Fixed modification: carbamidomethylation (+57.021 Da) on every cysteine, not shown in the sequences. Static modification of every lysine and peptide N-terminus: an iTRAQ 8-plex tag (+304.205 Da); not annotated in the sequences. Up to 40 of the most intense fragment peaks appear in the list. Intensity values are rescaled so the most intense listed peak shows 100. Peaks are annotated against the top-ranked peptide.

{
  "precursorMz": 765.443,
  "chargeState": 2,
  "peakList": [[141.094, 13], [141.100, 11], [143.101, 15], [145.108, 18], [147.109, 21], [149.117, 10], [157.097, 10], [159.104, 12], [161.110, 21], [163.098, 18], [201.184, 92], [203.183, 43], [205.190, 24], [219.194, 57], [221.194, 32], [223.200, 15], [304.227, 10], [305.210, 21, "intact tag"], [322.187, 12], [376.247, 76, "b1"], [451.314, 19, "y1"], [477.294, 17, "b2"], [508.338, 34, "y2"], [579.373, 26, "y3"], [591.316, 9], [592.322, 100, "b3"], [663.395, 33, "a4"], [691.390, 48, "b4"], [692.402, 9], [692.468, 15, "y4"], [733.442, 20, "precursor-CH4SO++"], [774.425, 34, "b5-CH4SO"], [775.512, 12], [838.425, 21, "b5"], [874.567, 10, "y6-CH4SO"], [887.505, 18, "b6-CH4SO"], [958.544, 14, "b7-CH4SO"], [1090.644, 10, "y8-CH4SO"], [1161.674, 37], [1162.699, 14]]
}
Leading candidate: ATDVM[Oxidation]LAGK
ID confidence: 0.99
Alternatives: none
Mods: oxidation on M5; Share of listed intensity explained: 50%; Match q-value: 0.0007; Residues the ladder does not order: none

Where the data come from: The sample originates from Phaeodactylum tricornutum. Experimental condition: material: cells. The peptides come from proteins digested with trypsin. Acquisition was done on LTQ Orbitrap Velos.